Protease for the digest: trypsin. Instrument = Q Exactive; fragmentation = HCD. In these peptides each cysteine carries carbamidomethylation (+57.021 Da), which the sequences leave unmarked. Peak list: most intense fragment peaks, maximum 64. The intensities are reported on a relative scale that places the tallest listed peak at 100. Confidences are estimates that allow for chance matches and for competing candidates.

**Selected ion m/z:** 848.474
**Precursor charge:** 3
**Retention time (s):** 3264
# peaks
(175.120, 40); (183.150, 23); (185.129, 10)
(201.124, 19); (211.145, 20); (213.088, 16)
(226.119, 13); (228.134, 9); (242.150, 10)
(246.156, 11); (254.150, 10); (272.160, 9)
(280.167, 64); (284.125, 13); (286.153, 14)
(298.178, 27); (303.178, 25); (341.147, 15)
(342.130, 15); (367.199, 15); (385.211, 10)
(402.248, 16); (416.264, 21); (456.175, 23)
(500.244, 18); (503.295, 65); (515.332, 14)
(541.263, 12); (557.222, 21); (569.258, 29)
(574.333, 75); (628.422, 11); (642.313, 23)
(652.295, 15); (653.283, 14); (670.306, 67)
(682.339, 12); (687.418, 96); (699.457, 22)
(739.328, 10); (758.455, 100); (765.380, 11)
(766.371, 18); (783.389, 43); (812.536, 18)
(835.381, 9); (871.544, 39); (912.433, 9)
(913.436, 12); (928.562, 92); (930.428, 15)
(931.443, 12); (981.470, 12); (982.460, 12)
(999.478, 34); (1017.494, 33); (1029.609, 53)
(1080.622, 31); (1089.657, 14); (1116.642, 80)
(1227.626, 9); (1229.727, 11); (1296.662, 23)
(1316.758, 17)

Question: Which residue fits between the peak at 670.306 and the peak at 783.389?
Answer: The spacing of 113.083 matches leucine or isoleucine (L/I), whose residue mass is 113.084.

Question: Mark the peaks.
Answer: y1 175.120, int(PL-CO) 183.150, int(LA) 185.129, int(LS) 201.124, int(PL) 211.145, int(PD) 213.088, int(NI) 228.134, int(GLA) 242.150, y2 246.156, int(TGL-H2O) 254.150, int(TGL) 272.160, int(SPL-H2O) 280.167, y3-NH3 286.153, int(SPL) 298.178, y3 303.178, int(PDE) 342.130, int(SPLS) 385.211, y4 416.264, int(PDEN) 456.175, y5 503.295, b5 557.222, int(PDENI) 569.258, y6 574.333, a6 642.313, b6-H2O 652.295, b6-NH3 653.283, b6 670.306, int(PDENII) 682.339, y7 687.418, y8 758.455, b7-H2O 765.380, b7-NH3 766.371, b7 783.389, y9 871.544, b8-NH3 913.436, y10 928.562, b9-H2O 999.478, b9 1017.494, y11 1029.609, y12 1116.642, b11 1227.626, y13 1229.727, b12-H2O 1296.662, y14 1316.758

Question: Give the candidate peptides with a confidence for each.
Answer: TPDENIIFSPLSISTGLALASLGAR - 90%

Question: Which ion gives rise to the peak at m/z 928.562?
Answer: m/z 928.562 is y10: the last 10 residues (GLALASLGAR), charge 1+.

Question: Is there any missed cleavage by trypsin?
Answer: Missed cleavages: none.

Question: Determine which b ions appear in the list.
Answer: b5, b6, b7, b9 and b11.

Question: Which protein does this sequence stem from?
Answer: Serpin family A member 3 (SERPINA3, H0WD53, Cavia porcellus), residues 67 to 91.